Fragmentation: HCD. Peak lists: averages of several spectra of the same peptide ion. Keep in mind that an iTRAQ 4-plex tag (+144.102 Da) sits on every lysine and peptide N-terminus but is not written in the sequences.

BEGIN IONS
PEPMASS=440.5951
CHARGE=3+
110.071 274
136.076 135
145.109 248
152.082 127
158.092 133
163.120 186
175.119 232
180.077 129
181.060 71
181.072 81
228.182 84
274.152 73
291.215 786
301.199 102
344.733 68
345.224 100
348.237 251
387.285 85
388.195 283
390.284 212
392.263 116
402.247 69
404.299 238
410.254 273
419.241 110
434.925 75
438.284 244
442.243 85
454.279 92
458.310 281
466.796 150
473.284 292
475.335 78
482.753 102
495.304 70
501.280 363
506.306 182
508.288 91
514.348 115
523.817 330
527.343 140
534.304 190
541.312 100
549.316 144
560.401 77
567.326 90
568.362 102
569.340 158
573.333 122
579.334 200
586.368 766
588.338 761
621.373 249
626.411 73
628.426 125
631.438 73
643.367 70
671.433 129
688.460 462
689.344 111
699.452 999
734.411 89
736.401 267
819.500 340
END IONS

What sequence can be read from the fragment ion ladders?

Precursor record: m/z 440.5951 | charge 3+ | neutral mass 1318.763 Da.

Start at 19.018 (water plus a proton) and follow the y series from the C-terminus:
y1 175.119: +156.101 = R
y3 560.401: +385.282 = a mass that would fit K(+144.10) + L/I
y4 631.438: +71.037 = A
y5 688.460: +57.022 = G
y6 819.500: +131.040 = M
Last y ion to MH+: 500.27 = residues not identified by this step

b series from the N-terminal end, starting value H+ (1.007):
b1 274.152: +273.145 = E with the terminal +144.10
b2 388.195: +114.043 = N
b3 501.280: +113.085 = L/I
b5 689.344: +188.064 = a mass that would fit G + M, or S + T

Putting the steps together: ENLMGA[385.282]R. This is not a full sequence. L stands for leucine or isoleucine, which have the same mass.

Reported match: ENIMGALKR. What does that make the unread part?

LK[+144.1021] weighs 385.281, for the gap of 385.282.
Calculated mass 1318.763 Da; observed 1318.763 Da.

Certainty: 0.99
Fragment matches: 175.119 is y1 +R, 560.401 is y3 +LK, 631.438 is y4 +A, 688.460 is y5 +G, 344.733 is y5(2+), 819.500 is y6 +M, 410.254 is y6(2+), 466.796 is y7(2+) +I, 523.817 is y8(2+) +N, 274.152 is b1 +E, 388.195 is b2 +N, 501.280 is b3 +I, 689.344 is b5 +MG, 573.333 is b8(2+) +ALK, 158.092 is y1-NH3, 671.433 is y5-NH3, 473.284 is a3, 434.925 is prec-NH3(3+), 514.348 is int(GALK), 145.109 is intact tag